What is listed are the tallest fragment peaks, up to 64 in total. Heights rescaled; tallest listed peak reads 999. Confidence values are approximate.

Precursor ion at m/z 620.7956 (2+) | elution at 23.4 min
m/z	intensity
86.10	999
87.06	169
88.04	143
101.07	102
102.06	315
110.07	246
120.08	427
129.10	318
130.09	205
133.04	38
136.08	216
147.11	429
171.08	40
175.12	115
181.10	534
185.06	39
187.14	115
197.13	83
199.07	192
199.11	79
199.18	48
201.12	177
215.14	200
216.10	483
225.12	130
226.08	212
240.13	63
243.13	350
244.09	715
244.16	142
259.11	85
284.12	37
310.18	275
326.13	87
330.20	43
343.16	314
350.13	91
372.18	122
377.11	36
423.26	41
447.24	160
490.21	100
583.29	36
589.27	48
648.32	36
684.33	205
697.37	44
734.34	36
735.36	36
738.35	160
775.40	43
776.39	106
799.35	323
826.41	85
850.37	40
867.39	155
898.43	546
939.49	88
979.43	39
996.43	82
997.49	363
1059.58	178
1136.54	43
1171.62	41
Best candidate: NEVVDTC[+57.0215]LYK (near certain)
Calculated mass: 1239.5805 Da
Share of listed intensity explained: 51%
Backbone bonds with an ion: 7 of 9
From protein: Protein phosphatase 1A (PPM1A, P35813)
Species: Homo sapiens
Neutral mass: 1239.577 Da
Peak identities: 86.10 -> immonium L/I | 87.06 -> a1+ | 88.04 -> immonium D | 102.06 -> immonium E | 129.10 -> y1-H2O+ | 130.09 -> y1-NH3+ | 133.04 -> immonium C(cam) | 136.08 -> immonium Y | 147.11 -> y1+ | 216.10 -> a2+ | 226.08 -> b2-H2O+ | 244.09 -> b2+ | 310.18 -> y2+ | 326.13 -> b3-NH3+ | 343.16 -> b3+ | 377.11 -> int. DTC[+57.0215] | 423.26 -> y3+ | 583.29 -> y4+ | 684.33 -> y5+ | 898.43 -> y7+

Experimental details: The sample originates from Homo sapiens. Conditions of this sample: run type: fraction series; strain: Hep3B; material: cells; health: hepatocellular carcinoma; method: Q Exactive, data-dependent LC-MS/MS; fraction: fraction 20. Fragment ions were generated by HCD.